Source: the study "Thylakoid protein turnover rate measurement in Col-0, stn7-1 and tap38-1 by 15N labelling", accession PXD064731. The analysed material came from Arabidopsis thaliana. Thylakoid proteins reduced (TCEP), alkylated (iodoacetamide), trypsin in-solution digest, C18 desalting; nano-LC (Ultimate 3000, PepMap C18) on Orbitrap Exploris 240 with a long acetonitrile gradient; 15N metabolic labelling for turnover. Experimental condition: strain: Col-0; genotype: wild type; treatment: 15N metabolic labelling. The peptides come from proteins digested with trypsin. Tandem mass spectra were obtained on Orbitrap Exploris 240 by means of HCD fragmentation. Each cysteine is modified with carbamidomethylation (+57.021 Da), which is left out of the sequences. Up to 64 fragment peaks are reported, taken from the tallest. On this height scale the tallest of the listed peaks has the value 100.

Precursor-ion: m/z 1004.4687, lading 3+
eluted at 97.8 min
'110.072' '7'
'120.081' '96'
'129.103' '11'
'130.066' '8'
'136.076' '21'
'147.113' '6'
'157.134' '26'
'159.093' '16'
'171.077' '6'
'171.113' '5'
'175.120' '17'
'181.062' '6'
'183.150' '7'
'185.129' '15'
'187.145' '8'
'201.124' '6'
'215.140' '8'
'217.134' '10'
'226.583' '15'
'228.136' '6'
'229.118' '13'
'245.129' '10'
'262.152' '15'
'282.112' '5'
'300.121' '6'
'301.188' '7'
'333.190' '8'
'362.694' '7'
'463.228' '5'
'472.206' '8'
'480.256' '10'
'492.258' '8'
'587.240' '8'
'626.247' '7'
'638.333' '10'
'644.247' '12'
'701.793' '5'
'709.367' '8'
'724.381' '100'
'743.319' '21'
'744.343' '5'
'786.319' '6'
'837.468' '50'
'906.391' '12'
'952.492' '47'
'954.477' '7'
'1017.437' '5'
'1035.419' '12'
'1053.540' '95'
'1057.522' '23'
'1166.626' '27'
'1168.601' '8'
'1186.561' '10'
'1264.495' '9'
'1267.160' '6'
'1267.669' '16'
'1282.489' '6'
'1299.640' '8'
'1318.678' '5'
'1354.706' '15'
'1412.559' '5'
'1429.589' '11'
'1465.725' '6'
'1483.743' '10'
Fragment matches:
m/z 120.08: imm(F)
m/z 136.08: imm(Y)
m/z 157.13: a2
m/z 175.12: y1
m/z 185.13: b2
m/z 187.15: int TL-CO
m/z 201.12: int LD-CO
m/z 215.14: int TL
m/z 217.13: int PF-CO
m/z 229.12: int LD
m/z 245.13: int PF
m/z 262.15: y2
m/z 333.19: y3
m/z 362.69: y6++
m/z 463.23: y4-NH3
m/z 472.21: b5
m/z 480.26: y4
m/z 626.25: b7-H2O
m/z 644.25: b7
m/z 724.38: y6
m/z 743.32: b8
m/z 837.47: y7
m/z 906.39: b9
m/z 952.49: y8
m/z 1035.42: b10
m/z 1053.54: y9
m/z 1166.63: y10
m/z 1264.50: b12-H2O
m/z 1267.67: y11
m/z 1282.49: b12
m/z 1354.71: y12
m/z 1465.73: y13-H2O
m/z 1483.74: y13
Best hit: ALDGDGDVYECSFVESTLTDLPFFASR 99%
Formula: C133H195N31O47S | Theoretical neutral mass: 3010.3542 Da | Intensity explained: 74% | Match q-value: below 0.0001 | Precursor neutral mass: 3010.384 Da | Residues whose order the peaks leave open: A1-L2, D3-D5, G6-D7, C11-S12, F13-V14, P22-F23